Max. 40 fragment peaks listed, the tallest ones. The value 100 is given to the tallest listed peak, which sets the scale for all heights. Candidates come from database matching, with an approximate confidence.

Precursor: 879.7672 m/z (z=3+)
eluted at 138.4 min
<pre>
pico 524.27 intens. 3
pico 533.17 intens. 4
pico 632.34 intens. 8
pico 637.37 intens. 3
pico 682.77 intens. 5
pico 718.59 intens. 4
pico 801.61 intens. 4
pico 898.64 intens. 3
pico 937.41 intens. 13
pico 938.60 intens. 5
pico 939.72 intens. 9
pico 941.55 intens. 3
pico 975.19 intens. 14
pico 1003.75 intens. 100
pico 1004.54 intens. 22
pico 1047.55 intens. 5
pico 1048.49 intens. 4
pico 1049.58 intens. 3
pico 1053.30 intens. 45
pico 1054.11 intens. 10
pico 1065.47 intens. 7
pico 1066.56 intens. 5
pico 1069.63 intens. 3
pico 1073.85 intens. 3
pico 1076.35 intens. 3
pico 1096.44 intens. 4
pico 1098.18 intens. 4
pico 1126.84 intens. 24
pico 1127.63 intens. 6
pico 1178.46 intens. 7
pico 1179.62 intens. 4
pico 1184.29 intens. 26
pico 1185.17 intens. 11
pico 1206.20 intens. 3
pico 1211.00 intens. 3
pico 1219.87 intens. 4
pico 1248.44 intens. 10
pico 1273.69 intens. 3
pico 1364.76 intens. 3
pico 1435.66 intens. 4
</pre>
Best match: AAGADFVGADDLVAK[Carboxymethyl]IQGGWLDFDK
Est. probability: 75%
Alternatives: other (25%)
Precursor neutral mass: 2636.280 Da
Fragment matches:
524.27	y4
937.41	y8
1065.47	y9
1178.46	y10
1364.76	y11
1435.66	y12
718.59	y12++
939.72	y16++
975.19	y17++
1003.75	y18++
1053.30	y19++
1126.84	y20++
1184.29	y21++
1219.87	y22++
1248.44	y23++
533.17	b6
632.34	b7
1273.69	b14
1047.55	y9-H2O
938.60	y8 isotope
1066.56	y9 isotope

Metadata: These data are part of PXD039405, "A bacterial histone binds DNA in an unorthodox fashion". Recorded for this sample: organism: Bdellovibrio bacteriovorus; material: cells; extract: sucrose gradient top fraction (soluble cytosolic proteins); method: LTQ Orbitrap Velos, CID, 120 min stepped gradient. The sample was digested using trypsin. Fragmentation technique: CID. Fragment masses are of low resolution, good to about 0.5 m/z.